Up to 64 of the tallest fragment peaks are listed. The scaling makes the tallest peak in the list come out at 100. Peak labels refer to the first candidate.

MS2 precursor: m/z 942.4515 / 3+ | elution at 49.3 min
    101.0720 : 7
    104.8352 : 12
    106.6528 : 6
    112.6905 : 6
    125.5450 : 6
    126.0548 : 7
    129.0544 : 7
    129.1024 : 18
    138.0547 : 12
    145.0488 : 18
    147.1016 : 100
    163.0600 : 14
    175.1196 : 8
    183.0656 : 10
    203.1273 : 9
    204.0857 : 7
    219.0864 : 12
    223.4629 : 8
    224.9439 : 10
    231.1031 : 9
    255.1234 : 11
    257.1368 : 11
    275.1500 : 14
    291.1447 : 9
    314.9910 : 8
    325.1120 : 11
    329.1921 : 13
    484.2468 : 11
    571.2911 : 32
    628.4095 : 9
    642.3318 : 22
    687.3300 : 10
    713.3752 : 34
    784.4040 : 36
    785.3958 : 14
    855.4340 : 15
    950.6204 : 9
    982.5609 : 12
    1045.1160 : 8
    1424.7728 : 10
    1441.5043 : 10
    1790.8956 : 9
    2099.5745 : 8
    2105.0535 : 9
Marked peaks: [(101.0720, "imm. Q"), (175.1196, "y1"), (329.1921, "y3"), (571.2911, "y6"), (642.3318, "y7"), (713.3752, "y8"), (784.4040, "y9"), (855.4340, "y10"), (982.5609, "b9"), (1424.7728, "b14")]
Matches:
1) KVVNTQQALDQAGANDDDSAAAAGGQGPR	90%
Mods: none
Formula: C113H185N39O46
Error: -0.3 ppm
Bond coverage: 9 of 28
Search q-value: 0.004
Order taken from the database: K1-L9, D10-A14, N15-S19, G24-Q26, G27-P28

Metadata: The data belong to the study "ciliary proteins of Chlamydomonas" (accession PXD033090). The origin of the sample is Chlamydomonas reinhardtii. Sample conditions: strain: 21gr (CC-1690, mt+); genotype: wild type; material: cilia. Peptides were generated by digestion with trypsin. The peptide ions were fragmented by HCD; the mass spectrometer was Q Exactive HF.